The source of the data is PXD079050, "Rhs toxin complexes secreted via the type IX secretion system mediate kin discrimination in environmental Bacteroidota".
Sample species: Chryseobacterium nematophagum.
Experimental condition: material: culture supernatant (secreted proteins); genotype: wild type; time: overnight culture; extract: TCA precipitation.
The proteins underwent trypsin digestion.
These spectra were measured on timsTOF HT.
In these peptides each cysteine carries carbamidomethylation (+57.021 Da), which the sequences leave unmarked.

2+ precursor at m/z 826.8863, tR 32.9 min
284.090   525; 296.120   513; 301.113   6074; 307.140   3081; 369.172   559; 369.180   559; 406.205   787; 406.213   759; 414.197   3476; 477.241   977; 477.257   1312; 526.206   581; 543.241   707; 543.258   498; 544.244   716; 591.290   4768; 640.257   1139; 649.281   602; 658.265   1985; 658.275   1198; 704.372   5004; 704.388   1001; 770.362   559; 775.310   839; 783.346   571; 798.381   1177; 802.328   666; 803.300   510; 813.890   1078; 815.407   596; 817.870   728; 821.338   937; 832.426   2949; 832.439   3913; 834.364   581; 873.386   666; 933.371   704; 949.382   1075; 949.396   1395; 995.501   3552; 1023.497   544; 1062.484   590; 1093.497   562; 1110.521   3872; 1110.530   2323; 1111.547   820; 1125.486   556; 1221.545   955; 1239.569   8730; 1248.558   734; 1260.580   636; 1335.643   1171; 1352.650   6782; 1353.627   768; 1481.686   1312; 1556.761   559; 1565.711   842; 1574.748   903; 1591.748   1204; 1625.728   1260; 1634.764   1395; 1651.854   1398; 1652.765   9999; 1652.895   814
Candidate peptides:
1. NGEIEDYQLNAVCK (prob. 0.99)
Mods: only the fixed ones; Monoisotopic mass: 1651.7512 Da; From protein: GEVED domain-containing protein (D1632_14010, A0A3M7L7G9); Residues the ladder does not order: N1-G2, C13-K14
Peak assignments:
mz,ion
284.090,b3-NH3
301.113,b3
307.140,y2
406.213,y3
414.197,b4
477.241,y4
526.206,b5-NH3
543.241,b5
591.290,y5
640.257,b6-H2O
658.265,b6
704.372,y6
815.407,y7-NH3
817.870,prec-H2O²⁺
821.338,b7
832.439,y7
949.396,b8
995.501,y8
1062.484,b9
1093.497,y9-NH3
1110.521,y9
1221.545,y10-H2O
1239.569,y10
1335.643,y11-NH3
1352.650,y11
1481.686,y12
1652.765,prec